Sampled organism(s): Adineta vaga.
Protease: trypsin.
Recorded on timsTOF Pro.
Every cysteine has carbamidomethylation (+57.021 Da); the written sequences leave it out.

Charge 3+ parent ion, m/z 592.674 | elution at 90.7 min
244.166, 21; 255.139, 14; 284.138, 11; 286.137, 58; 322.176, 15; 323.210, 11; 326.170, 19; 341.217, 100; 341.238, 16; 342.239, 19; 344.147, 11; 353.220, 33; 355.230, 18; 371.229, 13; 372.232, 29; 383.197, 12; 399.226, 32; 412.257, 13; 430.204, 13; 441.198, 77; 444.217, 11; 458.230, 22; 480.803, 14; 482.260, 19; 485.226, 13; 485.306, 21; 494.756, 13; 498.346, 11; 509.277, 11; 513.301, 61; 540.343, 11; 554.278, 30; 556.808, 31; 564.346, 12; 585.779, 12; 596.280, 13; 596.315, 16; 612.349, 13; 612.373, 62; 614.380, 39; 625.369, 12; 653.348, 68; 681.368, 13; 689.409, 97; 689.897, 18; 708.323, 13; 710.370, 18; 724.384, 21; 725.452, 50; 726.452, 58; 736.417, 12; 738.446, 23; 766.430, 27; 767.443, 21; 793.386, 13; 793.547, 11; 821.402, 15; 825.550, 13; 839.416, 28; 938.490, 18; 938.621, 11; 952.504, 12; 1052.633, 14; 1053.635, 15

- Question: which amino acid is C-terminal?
  Lysine (K).

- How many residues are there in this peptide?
  Residue count: 17.

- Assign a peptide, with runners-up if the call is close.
  GLDIPEVDLVLVTAPPK
Probability correct: 99%
Close rivals: nothing close

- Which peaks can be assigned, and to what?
  y(2) 244.166
b(3) 286.137
y(3)-H2O 323.210
int. DIP 326.170
y(3) 341.217
int. EVD 344.147
a(4) 371.229
b(4) 399.226
y(4) 412.257
int. PEVD 441.198
y(5) 513.301
y(6) 612.373
int. PEVDLV 653.348
y(13)++ 689.409
b(7) 724.384
y(7) 725.452
b(8)-H2O 821.402
b(8) 839.416
b(9) 952.504
y(10) 1052.633
y(10) isotope 1053.635

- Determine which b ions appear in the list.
  b3, b4, b7, b8 and b9.

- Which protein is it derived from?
  RNA helicase (EDS130_LOCUS4248, A0A813RS35, Adineta ricciae), residues 360 to 376; it is shared, with other genes numbering 7.

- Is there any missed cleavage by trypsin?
  No.